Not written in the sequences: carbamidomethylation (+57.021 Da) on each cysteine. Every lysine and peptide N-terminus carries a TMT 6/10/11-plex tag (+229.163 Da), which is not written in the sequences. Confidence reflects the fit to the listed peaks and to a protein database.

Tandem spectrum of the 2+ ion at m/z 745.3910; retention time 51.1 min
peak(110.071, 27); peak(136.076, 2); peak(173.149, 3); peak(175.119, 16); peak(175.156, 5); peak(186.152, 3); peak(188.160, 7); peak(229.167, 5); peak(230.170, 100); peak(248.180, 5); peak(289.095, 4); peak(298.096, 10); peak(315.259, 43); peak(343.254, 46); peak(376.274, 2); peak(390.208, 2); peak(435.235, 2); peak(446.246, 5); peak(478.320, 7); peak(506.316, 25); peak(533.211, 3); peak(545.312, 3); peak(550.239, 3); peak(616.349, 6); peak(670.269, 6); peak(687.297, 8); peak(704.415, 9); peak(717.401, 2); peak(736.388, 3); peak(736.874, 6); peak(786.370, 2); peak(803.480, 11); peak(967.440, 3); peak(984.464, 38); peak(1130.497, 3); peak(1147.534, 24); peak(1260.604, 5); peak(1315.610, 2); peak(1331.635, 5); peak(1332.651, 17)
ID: IYPTVHCQSR (high)
Modifications: only the fixed ones | Molecular formula: C62[13C]4H105N18[15N]O18S | Precursor error: -2.4 ppm | Matched intensity: 84% | Bonds covered: 7 of 9 | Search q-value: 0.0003 | Protein: Cystatin kininogen-type domain-containing protein (KNG1, A0ABI7ZEX4) | Neutral mass: 1488.767 Da | Stretches of unproven order: P3-T4, Q8-S9
Annotation:
peak(110.071, 27) "imm(H)"; peak(136.076, 2) "imm(Y)"; peak(173.149, 3) "n/a"; peak(175.119, 16) "y1"; peak(175.156, 5) "n/a"; peak(186.152, 3) "n/a"; peak(188.160, 7) "n/a"; peak(229.167, 5) "n/a"; peak(230.170, 100) "cleaved tag"; peak(248.180, 5) "n/a"; peak(289.095, 4) "int. CQ"; peak(298.096, 10) "int. HC"; peak(315.259, 43) "a1"; peak(343.254, 46) "b1"; peak(376.274, 2) "n/a"; peak(390.208, 2) "y3"; peak(435.235, 2) "int. PTVH"; peak(446.246, 5) "n/a"; peak(478.320, 7) "a2"; peak(506.316, 25) "b2"; peak(533.211, 3) "y4-NH3"; peak(545.312, 3) "n/a"; peak(550.239, 3) "y4"; peak(616.349, 6) "n/a"; peak(670.269, 6) "y5-NH3"; peak(687.297, 8) "y5"; peak(704.415, 9) "b4"; peak(717.401, 2) "n/a"; peak(736.388, 3) "prec-H2O^2+"; peak(736.874, 6) "prec-NH3^2+"; peak(786.370, 2) "y6"; peak(803.480, 11) "b5"; peak(967.440, 3) "y8-NH3"; peak(984.464, 38) "y8"; peak(1130.497, 3) "y9-NH3"; peak(1147.534, 24) "y9"; peak(1260.604, 5) "n/a"; peak(1315.610, 2) "n/a"; peak(1331.635, 5) "n/a"; peak(1332.651, 17) "n/a"

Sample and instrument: Sampled organism(s): Felis catus. The study looks for serum protein biomarkers of feline primary cardiomyopathy with congestive heart failure. Serum from cats with cardiomyopathy and congestive heart failure, cats with asymptomatic cardiomyopathy and healthy cats was compared by TMT-based quantitative proteomics. Each run is a TMT sixplex pool of five samples plus a pooled internal standard. Sample conditions: material: serum. Proteolytic enzyme: trypsin. MS/MS acquired on Q Exactive.